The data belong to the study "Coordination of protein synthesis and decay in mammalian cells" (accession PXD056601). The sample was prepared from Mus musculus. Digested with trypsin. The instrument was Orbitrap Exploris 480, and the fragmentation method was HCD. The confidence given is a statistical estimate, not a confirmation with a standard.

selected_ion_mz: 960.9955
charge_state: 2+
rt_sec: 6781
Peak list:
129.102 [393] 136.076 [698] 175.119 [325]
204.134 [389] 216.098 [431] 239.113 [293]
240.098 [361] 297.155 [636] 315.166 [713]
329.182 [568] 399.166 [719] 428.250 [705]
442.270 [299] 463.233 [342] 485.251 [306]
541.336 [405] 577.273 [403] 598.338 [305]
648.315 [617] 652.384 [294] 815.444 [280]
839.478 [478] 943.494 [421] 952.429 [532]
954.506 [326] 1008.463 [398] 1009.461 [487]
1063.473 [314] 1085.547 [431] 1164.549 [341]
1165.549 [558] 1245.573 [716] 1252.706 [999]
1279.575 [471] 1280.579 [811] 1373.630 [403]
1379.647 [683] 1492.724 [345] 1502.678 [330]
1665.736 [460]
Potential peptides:
1. VGNPWDPNILYGPLHTK [60%]
2. another sequence or form [40%]
Fragment matches: 129.102: a2, 136.076: Imm-Y, 652.384: y6, 815.444: y7, 1252.706: y11